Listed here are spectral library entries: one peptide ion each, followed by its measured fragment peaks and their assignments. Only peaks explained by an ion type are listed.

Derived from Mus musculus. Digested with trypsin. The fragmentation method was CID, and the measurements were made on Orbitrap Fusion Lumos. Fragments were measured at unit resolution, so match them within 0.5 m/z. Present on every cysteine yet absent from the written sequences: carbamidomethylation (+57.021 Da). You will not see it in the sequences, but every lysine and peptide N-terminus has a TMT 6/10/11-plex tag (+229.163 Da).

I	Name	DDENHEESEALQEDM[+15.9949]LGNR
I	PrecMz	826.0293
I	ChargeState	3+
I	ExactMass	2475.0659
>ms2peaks
(485.33 18) b6++
(546.32 18) y9++
(549.87 27) b7++
(593.31 12) b8++
(606.29 8) y5
(648.87 13) b9-H2O++
(657.67 29) b9++
(693.42 100) b10++
(703.28 9) b4
(721.34 14) y6
(749.91 39) b11++
(813.81 12) b12++
(850.38 21) y7
(878.49 18) b13++ or y15-H2O++
(961.36 9) y8-NH3
(978.39 31) y8
(979.42 12) y8 M+1
(1066.08 18) b16++
(1091.46 20) y9
(1094.57 11) b17++
(1151.58 10) b18++
(1162.47 12) y10
Confidence: 0.99